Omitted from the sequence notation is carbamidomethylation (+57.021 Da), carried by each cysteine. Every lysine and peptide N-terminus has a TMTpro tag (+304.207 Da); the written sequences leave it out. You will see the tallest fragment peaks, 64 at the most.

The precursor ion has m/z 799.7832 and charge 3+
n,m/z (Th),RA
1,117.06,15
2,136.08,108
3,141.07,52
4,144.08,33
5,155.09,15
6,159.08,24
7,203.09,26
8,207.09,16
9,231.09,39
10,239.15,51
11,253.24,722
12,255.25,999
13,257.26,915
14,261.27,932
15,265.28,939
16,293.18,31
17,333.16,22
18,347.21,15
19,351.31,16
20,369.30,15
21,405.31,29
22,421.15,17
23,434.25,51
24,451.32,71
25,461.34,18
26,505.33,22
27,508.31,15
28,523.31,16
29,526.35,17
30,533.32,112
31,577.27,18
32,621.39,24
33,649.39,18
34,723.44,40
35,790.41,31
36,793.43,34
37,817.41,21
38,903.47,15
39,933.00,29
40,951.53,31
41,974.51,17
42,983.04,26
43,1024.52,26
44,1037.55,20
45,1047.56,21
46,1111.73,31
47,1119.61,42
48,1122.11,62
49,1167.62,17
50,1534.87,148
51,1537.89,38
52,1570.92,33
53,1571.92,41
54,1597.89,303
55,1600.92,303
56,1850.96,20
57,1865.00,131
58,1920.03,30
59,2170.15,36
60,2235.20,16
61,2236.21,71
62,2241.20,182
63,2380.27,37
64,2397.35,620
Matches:
1. EVPCYAFDDKLK	strong
Elemental formula: C91[13C]21H176N18[15N]6O30S
Precursor mass error: +1.9 ppm
Matched intensity: 8%
Cleavages seen: 6 of 11
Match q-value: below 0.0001
Measured neutral mass: 2396.328 Da
Residues the ladder does not order: P3-C4, Y5-A6, F7-D8, D9-L11
Ions assigned:
| m/z | ion |
|---|---|
| 136.08 | imm. Y |
| 434.25 | b1+ |
| 451.32 | y1+ |
| 505.33 | a2+ |
| 533.32 | b2+ |
| 790.41 | b4+ |
| 933.00 | y10++ |
| 1024.52 | b6+ |
| 1111.73 | y4+ |
| 1865.00 | y10+ |

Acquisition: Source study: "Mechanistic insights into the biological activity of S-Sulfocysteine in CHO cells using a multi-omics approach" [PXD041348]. Taxonomy: Cricetulus griseus. The proteins underwent trypsin digestion. Mass spectrometer: timsTOF Pro.